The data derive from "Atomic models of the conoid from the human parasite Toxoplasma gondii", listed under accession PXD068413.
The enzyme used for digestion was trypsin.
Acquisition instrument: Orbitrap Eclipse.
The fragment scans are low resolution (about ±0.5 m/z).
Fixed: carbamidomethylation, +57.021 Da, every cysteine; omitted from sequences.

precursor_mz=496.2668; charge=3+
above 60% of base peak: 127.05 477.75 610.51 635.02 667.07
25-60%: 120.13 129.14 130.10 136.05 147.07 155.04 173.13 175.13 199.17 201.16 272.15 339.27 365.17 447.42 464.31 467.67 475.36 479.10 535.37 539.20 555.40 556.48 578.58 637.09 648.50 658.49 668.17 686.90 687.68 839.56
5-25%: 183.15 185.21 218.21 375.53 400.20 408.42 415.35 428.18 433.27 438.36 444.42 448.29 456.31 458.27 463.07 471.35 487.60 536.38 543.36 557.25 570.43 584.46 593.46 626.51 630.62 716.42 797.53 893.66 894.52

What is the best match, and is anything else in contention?
GPLDRWNLAVM[Oxidation]AK
Probability correct: 0.99

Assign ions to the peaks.
y1: 147.07
y2: 218.21
y3: 365.17
y4: 464.31
y5: 535.37
y6: 648.50
y10++: 610.51
y11++: 667.07
b2: 155.04
b5: 539.20
y1-H2O: 129.14
b11-H2O++: 626.51
a2: 127.05

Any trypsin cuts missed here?
Missed cleavages: 1; C-terminal to R5.